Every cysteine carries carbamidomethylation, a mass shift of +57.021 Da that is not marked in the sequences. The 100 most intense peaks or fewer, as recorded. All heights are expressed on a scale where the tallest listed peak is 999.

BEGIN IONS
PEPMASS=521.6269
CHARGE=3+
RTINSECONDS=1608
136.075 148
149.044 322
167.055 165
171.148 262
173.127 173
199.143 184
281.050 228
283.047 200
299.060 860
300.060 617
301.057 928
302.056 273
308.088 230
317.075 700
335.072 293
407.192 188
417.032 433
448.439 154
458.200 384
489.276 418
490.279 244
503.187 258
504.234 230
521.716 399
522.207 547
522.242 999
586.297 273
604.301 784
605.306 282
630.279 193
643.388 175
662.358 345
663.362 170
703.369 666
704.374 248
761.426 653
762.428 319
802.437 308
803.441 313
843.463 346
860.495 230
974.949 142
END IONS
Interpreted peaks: 489.276 = y4; 604.301 = y5; 703.369 = y6; 802.437 = y7; 662.358 = b7; 761.426 = b8; 860.495 = b9; 490.279 = y4 iso1; 605.306 = y5 iso1; 663.362 = b7 iso1; 704.374 = y6 iso1; 762.428 = b8 iso1; 803.441 = y7 iso1
Candidates:
1. LGHPGTVVVVDNVTR (high, 90%)
Mods: none
Formula: C68H115N21O21
Theoretical neutral mass: 1561.8576 Da
Intensity explained: 33%
Backbone bonds with an ion: 5 of 14
Protein match: O-methyltransferase (MSMEI_0217, I7FCR3)
Order taken from the database: L1-V7, N12-R15

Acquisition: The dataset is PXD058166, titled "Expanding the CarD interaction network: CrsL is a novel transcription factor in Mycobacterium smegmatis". The biological source of the sample is Mycolicibacterium smegmatis. Sample details: material: cells; genotype: CarD-FLAG; treatment: anhydrotetracycline induction; dose: 1 ng/mL anhydrotetracycline; time: stationary phase (24 h); medium: Middlebrook 7H9 with 0.2% glycerol and 0.05% Tween 80; extract: anti-FLAG immunoprecipitation eluate. The proteins had been digested by trypsin. Tandem mass spectra were obtained on Orbitrap Fusion Lumos by means of HCD fragmentation.